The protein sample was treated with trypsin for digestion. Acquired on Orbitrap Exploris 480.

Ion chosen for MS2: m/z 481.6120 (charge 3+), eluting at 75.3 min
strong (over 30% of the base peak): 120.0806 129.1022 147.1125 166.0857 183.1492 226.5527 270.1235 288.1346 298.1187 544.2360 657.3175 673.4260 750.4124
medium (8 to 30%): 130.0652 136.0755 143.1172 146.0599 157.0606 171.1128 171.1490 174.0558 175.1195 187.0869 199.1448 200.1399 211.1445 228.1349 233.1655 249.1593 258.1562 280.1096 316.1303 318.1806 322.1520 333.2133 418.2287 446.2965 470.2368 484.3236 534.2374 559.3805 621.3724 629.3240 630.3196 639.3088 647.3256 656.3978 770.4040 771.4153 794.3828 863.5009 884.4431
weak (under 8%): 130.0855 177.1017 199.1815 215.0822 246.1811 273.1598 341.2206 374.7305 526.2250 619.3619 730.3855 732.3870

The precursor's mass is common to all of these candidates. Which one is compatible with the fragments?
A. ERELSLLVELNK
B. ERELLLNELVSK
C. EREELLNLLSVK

Answer: C

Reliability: very high
What each peak is:
b4 544.2360
b5 657.3175
y1-H2O 129.1022
y6 673.4260
y1 147.1125
y3 333.2133
y4 446.2965
y5 559.3805
b7 884.4431
a2 258.1562
a5 629.3240
y6-NH3 656.3978
b6 770.4040
b5-H2O 639.3088
b4-H2O 526.2250
internal-LLN 341.2206
y1-NH3 130.0855
y2 246.1811